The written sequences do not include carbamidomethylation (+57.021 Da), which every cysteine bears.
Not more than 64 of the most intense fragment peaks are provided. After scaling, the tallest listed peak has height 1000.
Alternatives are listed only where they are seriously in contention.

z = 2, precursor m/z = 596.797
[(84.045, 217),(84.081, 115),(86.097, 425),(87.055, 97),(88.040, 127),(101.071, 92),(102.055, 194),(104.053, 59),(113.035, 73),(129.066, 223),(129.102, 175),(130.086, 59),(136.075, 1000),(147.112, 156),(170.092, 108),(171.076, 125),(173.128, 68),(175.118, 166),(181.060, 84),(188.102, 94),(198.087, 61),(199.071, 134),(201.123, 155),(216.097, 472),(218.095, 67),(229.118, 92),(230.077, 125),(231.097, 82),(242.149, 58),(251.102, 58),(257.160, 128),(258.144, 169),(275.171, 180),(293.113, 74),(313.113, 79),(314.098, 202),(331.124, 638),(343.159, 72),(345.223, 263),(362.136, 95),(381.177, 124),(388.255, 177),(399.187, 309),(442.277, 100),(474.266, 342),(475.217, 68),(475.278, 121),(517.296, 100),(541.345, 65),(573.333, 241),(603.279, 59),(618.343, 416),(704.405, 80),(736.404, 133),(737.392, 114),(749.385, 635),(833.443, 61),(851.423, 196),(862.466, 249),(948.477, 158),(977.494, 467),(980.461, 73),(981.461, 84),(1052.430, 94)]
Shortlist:
1) TNDLMTELQK, confident, 99%
PTMs: none | Theoretical neutral mass: 1191.5805 Da | Explained intensity: 58% | Cleavages seen: 8 of 9 | Protein: Cullin-associated NEDD8-dissociated protein 1 (CAND1, Q86VP6) | Neutral mass: 1191.579 Da | Residues the ladder does not order: T1-N2
Assignments: [(331.124, "b3"), (749.385, "y6"), (216.097, "b2"), (977.494, "y8"), (86.097, "immonium L/I"), (618.343, "y5"), (862.466, "y7"), (84.045, "immonium E-H2O"), (314.098, "b3-NH3"), (102.055, "immonium E"), (275.171, "y2"), (388.255, "y3"), (129.102, "y1-H2O"), (258.144, "y2-NH3"), (147.112, "y1"), (201.123, "DL-CO internal"), (199.071, "b2-NH3"), (257.160, "y2-H2O"), (88.040, "immonium D"), (230.077, "ND internal"), (84.081, "immonium K-NH3"), (517.296, "y4"), (87.055, "immonium N"), (362.136, "MTE internal"), (188.102, "a2"), (101.071, "immonium Q"), (229.118, "DL internal"), (231.097, "TE internal"), (313.113, "b3-H2O"), (343.159, "NDL internal"), (198.087, "b2-H2O"), (130.086, "y1-NH3"), (104.053, "immonium M"), (242.149, "LQ internal")]

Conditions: Species: Homo sapiens. Lysis, acetone precipitation, two-step trypsin digestion; some samples high-pH fractionated; nano-LC (100 cm column, 3 h gradient) on Orbitrap, data-dependent HCD; MaxQuant SILAC (13C6 Arg/Lys) quantification. Experimental condition: strain: HCA2-hTert; material: primary fibroblasts; genotype: ATG7 knockout; treatment: heavy SILAC labeling (13C6 Arg, 13C6 Lys); time: 6 days of labeling; medium: SILAC MEM with 15% dialyzed FBS; setting: confluent quiescent culture. Precursors were fragmented using HCD.